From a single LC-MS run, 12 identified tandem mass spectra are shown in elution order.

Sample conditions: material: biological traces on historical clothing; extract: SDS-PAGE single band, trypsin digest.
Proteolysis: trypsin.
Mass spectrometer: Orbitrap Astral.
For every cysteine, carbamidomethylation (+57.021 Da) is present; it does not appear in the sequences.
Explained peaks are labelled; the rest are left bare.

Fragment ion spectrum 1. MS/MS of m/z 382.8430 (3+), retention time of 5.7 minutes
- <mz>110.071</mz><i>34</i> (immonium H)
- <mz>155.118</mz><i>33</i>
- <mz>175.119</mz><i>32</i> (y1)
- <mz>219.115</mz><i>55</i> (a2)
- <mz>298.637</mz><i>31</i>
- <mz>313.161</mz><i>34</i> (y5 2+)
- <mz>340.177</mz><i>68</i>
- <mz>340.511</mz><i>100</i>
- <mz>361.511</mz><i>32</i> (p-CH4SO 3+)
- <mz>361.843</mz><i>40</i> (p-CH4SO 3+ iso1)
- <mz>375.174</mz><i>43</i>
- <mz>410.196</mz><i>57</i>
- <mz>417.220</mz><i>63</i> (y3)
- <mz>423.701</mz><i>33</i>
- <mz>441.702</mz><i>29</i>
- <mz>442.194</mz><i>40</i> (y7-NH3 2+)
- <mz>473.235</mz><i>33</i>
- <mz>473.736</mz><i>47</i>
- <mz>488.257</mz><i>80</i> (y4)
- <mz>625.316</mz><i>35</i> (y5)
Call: M[+15.9949]VQM[+15.9949]HANQR (confidence 99%)

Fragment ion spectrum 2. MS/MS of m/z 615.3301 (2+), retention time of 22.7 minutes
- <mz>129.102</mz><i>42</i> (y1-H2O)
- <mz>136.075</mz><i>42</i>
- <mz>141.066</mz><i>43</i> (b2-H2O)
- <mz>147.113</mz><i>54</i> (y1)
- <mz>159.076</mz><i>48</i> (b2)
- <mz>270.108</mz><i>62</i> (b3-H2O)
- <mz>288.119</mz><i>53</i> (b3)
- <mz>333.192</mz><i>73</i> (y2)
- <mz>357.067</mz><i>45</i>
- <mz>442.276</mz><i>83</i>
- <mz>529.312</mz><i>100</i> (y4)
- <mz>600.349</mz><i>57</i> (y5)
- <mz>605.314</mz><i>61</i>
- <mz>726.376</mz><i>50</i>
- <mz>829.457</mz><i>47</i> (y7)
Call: GTELTQAPVWK (confidence 99%)

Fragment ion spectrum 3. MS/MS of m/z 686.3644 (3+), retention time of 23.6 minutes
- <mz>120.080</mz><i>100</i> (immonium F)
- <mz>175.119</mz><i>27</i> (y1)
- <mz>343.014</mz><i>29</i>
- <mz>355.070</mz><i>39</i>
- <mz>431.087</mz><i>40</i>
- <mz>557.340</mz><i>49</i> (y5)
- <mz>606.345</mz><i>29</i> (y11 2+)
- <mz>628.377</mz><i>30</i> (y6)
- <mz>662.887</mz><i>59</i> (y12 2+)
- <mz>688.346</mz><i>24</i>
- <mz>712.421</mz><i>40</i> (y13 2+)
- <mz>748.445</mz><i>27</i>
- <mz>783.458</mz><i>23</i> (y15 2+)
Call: FDDNAAVLLNNNKAPIATR (confidence 90%)

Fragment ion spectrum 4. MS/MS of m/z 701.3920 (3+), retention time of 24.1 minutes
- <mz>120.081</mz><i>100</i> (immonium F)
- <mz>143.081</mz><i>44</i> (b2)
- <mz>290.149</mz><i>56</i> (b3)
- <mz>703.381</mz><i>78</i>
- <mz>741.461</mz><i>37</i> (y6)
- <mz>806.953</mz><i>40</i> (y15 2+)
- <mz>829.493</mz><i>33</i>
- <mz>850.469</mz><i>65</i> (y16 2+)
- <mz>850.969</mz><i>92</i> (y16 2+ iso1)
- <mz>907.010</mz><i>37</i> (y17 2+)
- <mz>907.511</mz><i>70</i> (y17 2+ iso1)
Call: AAFLSAVAKGETQSPLIDRK (confidence 90%)

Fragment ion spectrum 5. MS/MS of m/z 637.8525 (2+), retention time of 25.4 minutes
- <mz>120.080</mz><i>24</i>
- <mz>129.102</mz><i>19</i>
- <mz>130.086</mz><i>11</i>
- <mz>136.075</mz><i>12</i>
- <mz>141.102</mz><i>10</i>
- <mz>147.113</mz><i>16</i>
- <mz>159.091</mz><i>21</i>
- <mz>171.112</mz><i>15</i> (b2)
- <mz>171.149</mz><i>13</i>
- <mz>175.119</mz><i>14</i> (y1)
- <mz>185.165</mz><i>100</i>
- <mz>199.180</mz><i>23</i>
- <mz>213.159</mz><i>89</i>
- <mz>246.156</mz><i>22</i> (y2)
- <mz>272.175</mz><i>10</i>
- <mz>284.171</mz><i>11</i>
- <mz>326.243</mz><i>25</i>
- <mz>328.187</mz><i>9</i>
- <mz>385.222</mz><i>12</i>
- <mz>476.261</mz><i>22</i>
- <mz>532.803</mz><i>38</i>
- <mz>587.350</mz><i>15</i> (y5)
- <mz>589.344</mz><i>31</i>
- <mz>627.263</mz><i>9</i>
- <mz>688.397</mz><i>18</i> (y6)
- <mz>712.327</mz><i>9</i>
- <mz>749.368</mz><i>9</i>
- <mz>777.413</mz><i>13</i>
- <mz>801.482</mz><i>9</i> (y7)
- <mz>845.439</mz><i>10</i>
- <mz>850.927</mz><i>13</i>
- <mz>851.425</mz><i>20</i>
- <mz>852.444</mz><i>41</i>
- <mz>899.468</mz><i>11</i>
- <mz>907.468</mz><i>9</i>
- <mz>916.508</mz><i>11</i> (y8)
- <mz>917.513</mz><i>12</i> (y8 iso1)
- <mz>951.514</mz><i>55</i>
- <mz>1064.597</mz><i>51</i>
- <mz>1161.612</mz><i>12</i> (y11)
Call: LGSTDLTLIDAR (confidence 90%)

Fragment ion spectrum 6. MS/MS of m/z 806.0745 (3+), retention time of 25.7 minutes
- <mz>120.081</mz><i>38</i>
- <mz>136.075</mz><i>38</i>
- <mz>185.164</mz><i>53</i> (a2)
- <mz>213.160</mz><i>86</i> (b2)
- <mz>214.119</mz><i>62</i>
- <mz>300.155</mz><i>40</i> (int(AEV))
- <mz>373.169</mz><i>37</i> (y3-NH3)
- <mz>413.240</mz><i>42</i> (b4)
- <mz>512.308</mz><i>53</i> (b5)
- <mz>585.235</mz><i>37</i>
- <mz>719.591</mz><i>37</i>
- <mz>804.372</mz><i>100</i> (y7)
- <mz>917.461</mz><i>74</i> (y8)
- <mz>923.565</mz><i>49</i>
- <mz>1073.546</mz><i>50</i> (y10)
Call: VLAEVSPSSESVSAGVIDAEVQDK (confidence 90%)

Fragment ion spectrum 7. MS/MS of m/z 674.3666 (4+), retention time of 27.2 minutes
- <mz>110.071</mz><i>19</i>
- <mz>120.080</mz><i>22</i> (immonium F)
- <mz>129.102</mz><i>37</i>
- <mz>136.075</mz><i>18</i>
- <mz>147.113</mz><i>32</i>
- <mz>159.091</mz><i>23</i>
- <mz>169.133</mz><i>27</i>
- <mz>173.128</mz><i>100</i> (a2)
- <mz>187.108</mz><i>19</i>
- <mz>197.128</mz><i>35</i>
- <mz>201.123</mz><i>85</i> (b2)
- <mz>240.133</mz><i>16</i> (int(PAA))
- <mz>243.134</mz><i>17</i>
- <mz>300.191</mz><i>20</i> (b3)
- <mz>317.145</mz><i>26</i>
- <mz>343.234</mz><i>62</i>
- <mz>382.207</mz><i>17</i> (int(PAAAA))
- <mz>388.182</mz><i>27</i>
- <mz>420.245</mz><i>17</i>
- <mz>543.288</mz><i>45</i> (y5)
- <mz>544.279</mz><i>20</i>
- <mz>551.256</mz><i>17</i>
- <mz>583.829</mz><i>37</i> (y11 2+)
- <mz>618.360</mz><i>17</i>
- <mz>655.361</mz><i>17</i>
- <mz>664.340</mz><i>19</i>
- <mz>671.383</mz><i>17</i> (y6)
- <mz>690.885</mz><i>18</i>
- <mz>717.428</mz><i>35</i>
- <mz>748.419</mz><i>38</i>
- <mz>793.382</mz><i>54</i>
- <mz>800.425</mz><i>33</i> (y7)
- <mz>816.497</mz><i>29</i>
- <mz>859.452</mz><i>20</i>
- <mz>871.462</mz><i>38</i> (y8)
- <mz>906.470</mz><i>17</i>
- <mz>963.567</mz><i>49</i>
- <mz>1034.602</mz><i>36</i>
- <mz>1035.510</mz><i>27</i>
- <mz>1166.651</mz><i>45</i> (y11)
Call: SLVSLFAGKDEPAAAAPVVAEKPAAER (confidence 90%)

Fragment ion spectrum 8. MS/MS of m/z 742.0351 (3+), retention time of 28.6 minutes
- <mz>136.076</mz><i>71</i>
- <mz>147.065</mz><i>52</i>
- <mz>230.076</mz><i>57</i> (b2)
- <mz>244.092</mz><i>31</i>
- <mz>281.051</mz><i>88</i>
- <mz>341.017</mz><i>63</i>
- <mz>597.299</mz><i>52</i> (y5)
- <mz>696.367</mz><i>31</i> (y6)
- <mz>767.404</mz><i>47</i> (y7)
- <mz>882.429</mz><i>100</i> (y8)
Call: DNPIKGLTM[+15.9949]EQVDAVFSSTR (confidence 90%)

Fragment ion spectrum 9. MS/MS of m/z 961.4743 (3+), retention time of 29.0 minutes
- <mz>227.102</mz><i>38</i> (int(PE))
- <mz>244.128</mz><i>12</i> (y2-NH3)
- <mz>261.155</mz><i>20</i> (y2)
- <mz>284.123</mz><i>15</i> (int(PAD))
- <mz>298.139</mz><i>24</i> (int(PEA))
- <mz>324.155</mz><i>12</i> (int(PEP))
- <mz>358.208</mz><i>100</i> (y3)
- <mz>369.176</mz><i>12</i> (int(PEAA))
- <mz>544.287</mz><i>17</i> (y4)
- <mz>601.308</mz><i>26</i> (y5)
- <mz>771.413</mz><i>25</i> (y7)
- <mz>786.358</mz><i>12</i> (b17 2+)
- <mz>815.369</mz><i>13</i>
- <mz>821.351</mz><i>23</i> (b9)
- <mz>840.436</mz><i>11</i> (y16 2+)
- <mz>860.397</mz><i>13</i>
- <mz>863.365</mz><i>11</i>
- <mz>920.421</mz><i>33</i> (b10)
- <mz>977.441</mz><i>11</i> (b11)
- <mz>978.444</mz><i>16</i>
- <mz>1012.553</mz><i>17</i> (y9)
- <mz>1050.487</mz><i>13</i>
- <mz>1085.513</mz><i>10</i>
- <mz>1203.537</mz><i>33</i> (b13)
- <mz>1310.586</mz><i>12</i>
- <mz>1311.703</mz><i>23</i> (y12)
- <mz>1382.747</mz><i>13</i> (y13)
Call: THGAGPADNVGPEPEAAGLELQGLGWPNK (confidence 90%)

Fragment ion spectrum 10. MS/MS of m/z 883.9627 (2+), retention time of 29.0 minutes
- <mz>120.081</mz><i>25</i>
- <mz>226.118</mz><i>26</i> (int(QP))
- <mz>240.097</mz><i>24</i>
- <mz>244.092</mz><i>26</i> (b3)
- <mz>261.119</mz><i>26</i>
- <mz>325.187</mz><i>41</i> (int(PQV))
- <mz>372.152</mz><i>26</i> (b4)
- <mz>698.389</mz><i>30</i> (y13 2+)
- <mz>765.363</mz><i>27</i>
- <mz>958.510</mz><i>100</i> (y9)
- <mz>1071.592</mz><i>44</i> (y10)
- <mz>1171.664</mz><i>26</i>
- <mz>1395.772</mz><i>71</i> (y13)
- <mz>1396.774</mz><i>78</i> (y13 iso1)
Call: GGEQPQVLGWDAVGVVR (confidence 90%)

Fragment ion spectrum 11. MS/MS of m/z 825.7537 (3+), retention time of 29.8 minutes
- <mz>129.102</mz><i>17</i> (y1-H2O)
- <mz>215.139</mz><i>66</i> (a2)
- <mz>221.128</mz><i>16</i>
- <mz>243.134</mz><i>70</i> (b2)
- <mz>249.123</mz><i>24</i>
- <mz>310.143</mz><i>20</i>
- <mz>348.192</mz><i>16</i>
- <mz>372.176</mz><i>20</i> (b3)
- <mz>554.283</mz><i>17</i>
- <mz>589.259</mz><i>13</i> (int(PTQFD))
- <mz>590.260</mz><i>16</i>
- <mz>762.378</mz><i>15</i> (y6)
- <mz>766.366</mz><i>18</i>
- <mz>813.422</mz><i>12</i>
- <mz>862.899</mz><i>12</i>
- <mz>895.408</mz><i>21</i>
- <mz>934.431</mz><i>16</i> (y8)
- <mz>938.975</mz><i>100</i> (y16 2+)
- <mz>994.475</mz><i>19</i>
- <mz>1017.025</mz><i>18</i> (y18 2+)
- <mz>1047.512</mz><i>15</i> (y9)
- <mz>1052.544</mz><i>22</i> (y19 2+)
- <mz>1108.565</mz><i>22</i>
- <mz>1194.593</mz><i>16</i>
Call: LEEAGVPTQFDKLLGDNECLVK (confidence 90%)

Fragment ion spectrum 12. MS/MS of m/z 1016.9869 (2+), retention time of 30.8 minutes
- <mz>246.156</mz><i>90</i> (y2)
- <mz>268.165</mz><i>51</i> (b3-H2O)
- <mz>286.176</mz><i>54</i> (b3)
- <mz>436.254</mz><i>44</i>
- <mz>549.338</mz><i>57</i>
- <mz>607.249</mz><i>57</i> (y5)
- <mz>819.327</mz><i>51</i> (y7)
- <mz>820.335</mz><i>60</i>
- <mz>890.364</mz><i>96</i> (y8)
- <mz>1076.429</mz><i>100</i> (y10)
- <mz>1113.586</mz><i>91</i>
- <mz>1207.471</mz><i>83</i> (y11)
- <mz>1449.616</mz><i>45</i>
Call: AITISVLQMADAPDDMDAR (confidence 90%)